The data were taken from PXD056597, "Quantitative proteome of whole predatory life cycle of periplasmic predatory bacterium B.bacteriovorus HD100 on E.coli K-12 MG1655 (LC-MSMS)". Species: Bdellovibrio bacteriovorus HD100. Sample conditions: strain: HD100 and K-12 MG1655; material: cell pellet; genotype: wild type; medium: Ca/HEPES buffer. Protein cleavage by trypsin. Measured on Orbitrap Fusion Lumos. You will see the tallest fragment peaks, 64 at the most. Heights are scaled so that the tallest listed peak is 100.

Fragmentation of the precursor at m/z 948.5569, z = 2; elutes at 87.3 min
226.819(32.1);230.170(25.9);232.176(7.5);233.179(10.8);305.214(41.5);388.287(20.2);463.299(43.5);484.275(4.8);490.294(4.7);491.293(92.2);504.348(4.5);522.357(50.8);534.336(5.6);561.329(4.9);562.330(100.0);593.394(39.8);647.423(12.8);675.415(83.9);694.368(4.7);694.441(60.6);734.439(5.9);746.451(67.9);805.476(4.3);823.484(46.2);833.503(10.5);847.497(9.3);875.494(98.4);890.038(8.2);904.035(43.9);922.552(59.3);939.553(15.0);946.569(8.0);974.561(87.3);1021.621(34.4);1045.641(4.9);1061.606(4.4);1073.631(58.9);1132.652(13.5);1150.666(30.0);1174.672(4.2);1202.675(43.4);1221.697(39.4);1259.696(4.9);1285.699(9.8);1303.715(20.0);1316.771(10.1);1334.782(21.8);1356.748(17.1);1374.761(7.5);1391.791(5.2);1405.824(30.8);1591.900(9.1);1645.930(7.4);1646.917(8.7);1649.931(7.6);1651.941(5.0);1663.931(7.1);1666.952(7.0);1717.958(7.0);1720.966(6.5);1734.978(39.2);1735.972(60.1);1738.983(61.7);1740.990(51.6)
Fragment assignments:
- 562.330: b2+
- 875.494: b5+
- 491.293: b1+
- 974.561: b6+
- 675.415: b3+
- 746.451: b4+
- 694.441: y4+
- 922.552: y6+
- 1073.631: b7+
- 522.357: y2+
- 823.484: y5+
- 904.035: b11++
- 463.299: a1+
- 1202.675: b8+
- 305.214: intact tag
- 593.394: y3+
- 1221.697: y9+
- 1021.621: y7+
- 1405.824: y11+
- 1150.666: y8+
- 1334.782: y10+
- 1303.715: b9+
- 1356.748: b10-H2O+
- 939.553: p-H2O++
- 1132.652: y8-H2O+
- 647.423: a3+
- 1316.771: y10-H2O+
- 1285.699: b9-H2O+
- 847.497: a5+
- 946.569: a6+
- 1374.761: b10+
- 734.439: int. ETAK[TMTpro]
- 534.336: a2+
- 1045.641: a7+
- 504.348: y2-H2O+
- 805.476: y5-H2O+
- 1174.672: a8+
Peptide candidates:
- [TMTpro]-WALAEVVETAK[TMTpro]A | 99%
Modifications: a TMTpro tag on the N-terminus and a TMTpro tag on K11
Monoisotopic mass: 1895.1013 Da
Error: -1.1 ppm
Share of listed intensity explained: 76%
Bond coverage: 11 of 11
Source protein: Small ribosomal subunit protein uS17 (rpsQ, Q6MJ23)